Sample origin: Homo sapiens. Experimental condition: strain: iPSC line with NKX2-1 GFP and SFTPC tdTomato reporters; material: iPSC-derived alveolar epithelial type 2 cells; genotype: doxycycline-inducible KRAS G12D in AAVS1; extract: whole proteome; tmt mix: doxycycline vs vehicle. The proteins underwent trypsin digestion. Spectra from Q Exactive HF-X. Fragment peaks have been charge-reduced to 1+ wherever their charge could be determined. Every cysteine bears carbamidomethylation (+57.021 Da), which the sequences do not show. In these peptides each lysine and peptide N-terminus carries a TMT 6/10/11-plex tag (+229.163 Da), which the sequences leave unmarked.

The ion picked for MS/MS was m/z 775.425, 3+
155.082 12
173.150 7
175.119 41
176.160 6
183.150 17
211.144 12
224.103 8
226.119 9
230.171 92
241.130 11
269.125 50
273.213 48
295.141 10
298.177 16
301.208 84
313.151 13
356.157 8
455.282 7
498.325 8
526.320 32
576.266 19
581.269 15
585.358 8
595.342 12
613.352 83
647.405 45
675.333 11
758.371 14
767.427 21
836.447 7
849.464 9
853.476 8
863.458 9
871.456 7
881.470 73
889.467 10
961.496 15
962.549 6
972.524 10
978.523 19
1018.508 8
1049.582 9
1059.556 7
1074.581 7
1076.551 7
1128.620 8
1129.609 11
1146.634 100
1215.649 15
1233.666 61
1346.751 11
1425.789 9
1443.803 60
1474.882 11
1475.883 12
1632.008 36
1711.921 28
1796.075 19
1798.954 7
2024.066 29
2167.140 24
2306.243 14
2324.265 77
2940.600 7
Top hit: APGASPGNPLSPSLSDKDR, probability 99%
Modified residues: only the fixed ones
Elemental formula: C94[13C]8H168N26[15N]2O33
Matched intensity: 81%
Cleavages seen: 14 of 18
Organism: Homo sapiens
Order taken from the database: P2-G3, P6-G7, S15-D16, K17-D18
Annotated peaks: [(155.082, "PG internal"), (175.119, "y1"), (183.150, "PL-CO internal"), (211.144, "PL internal"), (226.119, "PGA internal"), (230.171, "intact tag"), (269.125, "PGN internal"), (273.213, "a1"), (298.177, "PLS internal"), (301.208, "b1"), (313.151, "PGAS internal"), (356.157, "SPGN internal"), (455.282, "b3"), (498.325, "a4"), (526.320, "b4"), (585.358, "a5"), (595.342, "b5-H2O"), (613.352, "b5"), (647.405, "y3"), (767.427, "b7"), (849.464, "y5"), (853.476, "a8"), (863.458, "b8-H2O"), (881.470, "b8"), (961.496, "b9-NH3"), (962.549, "y6"), (978.523, "b9"), (1049.582, "y7"), (1074.581, "b10-NH3"), (1128.620, "y8-H2O"), (1129.609, "y8-NH3"), (1146.634, "y8"), (1215.649, "y9-H2O"), (1233.666, "y9"), (1346.751, "y10"), (1425.789, "y11-H2O"), (1443.803, "y11"), (1711.921, "y14"), (1798.954, "y15"), (2024.066, "y18"), (2324.265, "precursor")]